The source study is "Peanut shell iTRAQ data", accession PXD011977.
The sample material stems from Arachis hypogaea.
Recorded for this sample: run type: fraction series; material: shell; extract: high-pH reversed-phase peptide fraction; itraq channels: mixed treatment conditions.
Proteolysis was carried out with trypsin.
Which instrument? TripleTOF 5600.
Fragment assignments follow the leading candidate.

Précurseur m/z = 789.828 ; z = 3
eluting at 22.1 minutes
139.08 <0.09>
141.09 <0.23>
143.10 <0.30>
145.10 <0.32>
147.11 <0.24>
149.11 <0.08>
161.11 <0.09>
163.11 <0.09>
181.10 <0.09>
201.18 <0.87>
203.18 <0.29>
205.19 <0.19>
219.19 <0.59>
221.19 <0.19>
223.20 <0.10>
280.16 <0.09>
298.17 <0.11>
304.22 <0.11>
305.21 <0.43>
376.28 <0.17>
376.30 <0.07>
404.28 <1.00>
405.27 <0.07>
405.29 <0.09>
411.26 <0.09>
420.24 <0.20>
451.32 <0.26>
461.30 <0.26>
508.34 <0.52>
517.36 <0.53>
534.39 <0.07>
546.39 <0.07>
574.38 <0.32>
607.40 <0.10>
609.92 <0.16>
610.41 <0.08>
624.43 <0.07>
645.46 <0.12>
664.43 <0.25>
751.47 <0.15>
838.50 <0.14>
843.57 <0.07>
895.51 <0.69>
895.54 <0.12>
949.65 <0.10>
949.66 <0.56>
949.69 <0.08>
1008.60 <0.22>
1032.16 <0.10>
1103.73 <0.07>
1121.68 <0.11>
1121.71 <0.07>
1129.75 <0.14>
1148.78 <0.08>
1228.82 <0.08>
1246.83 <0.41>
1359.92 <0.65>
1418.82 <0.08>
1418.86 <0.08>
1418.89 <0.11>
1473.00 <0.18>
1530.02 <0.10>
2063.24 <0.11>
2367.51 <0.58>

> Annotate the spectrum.
| m/z | ion |
|---|---|
| 404.28 | b1 |
| 895.51 | y7 |
| 1359.92 | b7 |
| 2367.51 | p |
| 949.66 | b3 |
| 517.36 | b2 |
| 508.34 | y2 |
| 305.21 | cleaved tag |
| 1246.83 | b6 |
| 574.38 | b5++ |
| 451.32 | y1 |
| 664.43 | y4 |
| 1008.60 | y8 |
| 1473.00 | b8 |
| 376.28 | a1 |
| 751.47 | y5 |
| 1129.75 | b5-H2O |
| 838.50 | y6 |
| 298.17 | internal PTV |
| 1121.68 | y9 |
| 1530.02 | b9 |
| 607.40 | y3 |
| 411.26 | internal PTVL |
| 1418.86 | y12 |
| 1228.82 | b6-H2O |

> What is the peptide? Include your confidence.
#1 [iTRAQ8plex]-VIK[iTRAQ8plex]PTVLIGSSGVGK[iTRAQ8plex] (near certain, 99%)

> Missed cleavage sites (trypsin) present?
No missed sites.

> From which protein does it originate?
Malic enzyme (Ahy_A05g023259, A0A445D2W2), residues 424 to 438 (other genes whose proteins hold it: 1).

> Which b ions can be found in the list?
b1, b2, b3, b5, b6, b7, b8 and b9.

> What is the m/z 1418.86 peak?
The signal at m/z 1418.86 is annotated y12: the last 12 residues (PTVLIGSSGVGK), charge 1+.